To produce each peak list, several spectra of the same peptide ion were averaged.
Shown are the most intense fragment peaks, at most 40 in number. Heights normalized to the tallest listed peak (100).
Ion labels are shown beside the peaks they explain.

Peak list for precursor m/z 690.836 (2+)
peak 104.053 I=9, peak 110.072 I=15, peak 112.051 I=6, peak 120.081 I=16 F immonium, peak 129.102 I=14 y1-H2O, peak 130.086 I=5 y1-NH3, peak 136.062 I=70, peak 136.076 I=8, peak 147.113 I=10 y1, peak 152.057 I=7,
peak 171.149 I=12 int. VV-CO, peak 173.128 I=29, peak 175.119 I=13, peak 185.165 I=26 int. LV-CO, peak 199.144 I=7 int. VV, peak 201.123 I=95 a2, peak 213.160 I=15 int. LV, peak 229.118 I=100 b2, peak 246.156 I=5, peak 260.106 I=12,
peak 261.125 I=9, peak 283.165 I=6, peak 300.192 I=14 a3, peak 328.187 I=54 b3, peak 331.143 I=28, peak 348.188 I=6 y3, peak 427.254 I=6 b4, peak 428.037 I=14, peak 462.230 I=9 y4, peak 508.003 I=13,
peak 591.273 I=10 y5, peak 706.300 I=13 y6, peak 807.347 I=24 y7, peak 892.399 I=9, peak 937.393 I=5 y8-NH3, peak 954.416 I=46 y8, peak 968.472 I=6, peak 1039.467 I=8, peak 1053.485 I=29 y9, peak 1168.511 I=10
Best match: DLVVFTDENNSK
Posterior probability: 99%
PTMs: none
Bond coverage: 9 of 11
From protein: Lipopolysaccharide core heptose(II) kinase WaaY (waaY, P27240)
Location: 9-20
Protein's organism: Escherichia coli

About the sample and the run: Organism: Escherichia coli. Ion dissociation was performed by HCD.